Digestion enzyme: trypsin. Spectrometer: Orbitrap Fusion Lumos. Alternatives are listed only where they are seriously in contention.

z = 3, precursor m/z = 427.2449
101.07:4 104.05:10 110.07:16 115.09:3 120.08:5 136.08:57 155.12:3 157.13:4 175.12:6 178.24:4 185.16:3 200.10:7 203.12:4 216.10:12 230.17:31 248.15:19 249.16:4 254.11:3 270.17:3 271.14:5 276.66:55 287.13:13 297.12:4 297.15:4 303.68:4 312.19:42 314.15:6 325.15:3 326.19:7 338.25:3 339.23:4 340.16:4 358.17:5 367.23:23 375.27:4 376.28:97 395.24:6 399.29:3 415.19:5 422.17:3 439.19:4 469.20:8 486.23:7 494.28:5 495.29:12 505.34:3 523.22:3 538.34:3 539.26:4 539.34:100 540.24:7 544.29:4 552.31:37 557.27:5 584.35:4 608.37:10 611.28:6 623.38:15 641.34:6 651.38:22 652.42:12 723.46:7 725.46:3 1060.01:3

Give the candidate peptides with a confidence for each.
#1 TNAQAAALYK(+229.16) 99%

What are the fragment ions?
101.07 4 Q immonium
104.05 10 ?
110.07 16 ?
115.09 3 ?
120.08 5 ?
136.08 57 Y immonium
155.12 3 ?
157.13 4 ?
175.12 6 ?
178.24 4 ?
185.16 3 ?
200.10 7 AQ internal
203.12 4 ?
216.10 12 b2+
230.17 31 whole tag
248.15 19 ?
249.16 4 ?
254.11 3 ?
270.17 3 y2++
271.14 5 AQA internal
276.66 55 ?
287.13 13 b3+
297.12 4 ?
297.15 4 ?
303.68 4 ?
312.19 42 ?
314.15 6 NAQ internal
325.15 3 ?
326.19 7 ?
338.25 3 ?
339.23 4 ?
340.16 4 ?
358.17 5 ?
367.23 23 ?
375.27 4 ?
376.28 97 y1+
395.24 6 ?
399.29 3 ?
415.19 5 b4+
422.17 3 ?
439.19 4 ?
469.20 8 b5-NH3+
486.23 7 b5+
494.28 5 ?
495.29 12 ?
505.34 3 ?
523.22 3 ?
538.34 3 ?
539.26 4 ?
539.34 100 y2+
540.24 7 b6-NH3+
544.29 4 ?
552.31 37 ?
557.27 5 b6+
584.35 4 ?
608.37 10 ?
611.28 6 b7-NH3+
623.38 15 ?
641.34 6 ?
651.38 22 ?
652.42 12 y3+
723.46 7 y4+
725.46 3 ?
1060.01 3 ?

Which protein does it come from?
Gelsolin-like domain-containing protein (CAPG, A0ABI7W0S4), residues 274 to 283.

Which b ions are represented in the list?
b2, b3, b4, b5 and b6.